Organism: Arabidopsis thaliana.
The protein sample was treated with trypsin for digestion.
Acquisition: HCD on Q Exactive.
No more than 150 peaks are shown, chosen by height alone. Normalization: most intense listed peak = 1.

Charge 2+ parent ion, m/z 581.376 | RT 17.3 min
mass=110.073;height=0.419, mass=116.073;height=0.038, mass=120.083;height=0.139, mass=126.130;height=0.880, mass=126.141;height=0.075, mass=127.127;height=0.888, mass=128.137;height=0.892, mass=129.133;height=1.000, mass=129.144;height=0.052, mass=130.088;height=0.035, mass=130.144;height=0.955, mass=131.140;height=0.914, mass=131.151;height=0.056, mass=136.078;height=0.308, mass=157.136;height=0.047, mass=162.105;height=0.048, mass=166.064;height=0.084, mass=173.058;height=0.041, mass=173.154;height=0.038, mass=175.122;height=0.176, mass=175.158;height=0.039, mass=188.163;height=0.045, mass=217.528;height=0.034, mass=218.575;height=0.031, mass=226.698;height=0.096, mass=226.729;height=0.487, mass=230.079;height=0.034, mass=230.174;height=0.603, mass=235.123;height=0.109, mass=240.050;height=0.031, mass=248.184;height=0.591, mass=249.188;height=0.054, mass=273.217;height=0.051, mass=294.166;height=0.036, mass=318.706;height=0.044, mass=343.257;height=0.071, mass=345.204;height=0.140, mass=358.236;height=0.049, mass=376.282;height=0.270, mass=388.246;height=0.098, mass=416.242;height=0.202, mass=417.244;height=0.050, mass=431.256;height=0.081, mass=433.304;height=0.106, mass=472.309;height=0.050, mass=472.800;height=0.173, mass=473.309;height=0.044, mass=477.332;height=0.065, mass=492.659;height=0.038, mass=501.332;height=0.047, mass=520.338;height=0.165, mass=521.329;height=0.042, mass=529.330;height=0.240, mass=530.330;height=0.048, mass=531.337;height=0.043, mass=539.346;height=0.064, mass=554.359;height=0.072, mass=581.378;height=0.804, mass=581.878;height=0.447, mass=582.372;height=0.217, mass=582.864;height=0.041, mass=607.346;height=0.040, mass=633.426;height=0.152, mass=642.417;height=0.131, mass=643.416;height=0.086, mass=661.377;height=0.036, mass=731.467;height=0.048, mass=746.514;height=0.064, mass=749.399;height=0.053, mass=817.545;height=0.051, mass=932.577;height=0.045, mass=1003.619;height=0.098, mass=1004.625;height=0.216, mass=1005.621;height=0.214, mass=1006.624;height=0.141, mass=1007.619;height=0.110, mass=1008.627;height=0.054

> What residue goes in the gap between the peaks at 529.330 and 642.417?
Delta = 113.087; match: leucine or isoleucine (L/I) (residue mass 113.084).

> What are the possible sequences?
#1 [TMT6plex]-DAILSGK[TMT6plex] (99%)

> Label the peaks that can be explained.
| m/z | ion |
|---|---|
| 376.282 | y(1) |
| 433.304 | y(2) |
| 520.338 | y(3) |
| 633.426 | y(4) |
| 746.514 | y(5) |
| 817.545 | y(6) |
| 345.204 | b(1) |
| 416.242 | b(2) |
| 529.330 | b(3) |
| 642.417 | b(4) |
| 388.246 | a(2) |
| 501.332 | a(3) |
| 581.378 | precursor^2 |
| 230.174 | cleaved tag |
| 126.130 | reporter |
| 127.127 | reporter |
| 128.137 | reporter |
| 129.133 | reporter |
| 129.144 | reporter |
| 130.144 | reporter |
| 131.140 | reporter |
| 131.151 | reporter |
| 417.244 | b(2) isotope |
| 530.330 | b(3) isotope |
| 581.878 | precursor^2 isotope |
| 582.372 | precursor^2 2nd isotope |
| 582.864 | precursor^2 3rd isotope |
| 643.416 | b(4) isotope |

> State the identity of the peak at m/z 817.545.
At m/z 817.545 the ion is y(6), which denotes the last 6 residues (AILSGK), charge 1+.

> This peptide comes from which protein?
2,3-bisphosphoglycerate-independent phosphoglycerate mutase 1 (PGM1, O04499), residues 411 to 417 (other genes whose proteins hold it: 2).

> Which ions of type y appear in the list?
y1, y2, y3, y4, y5 and y6.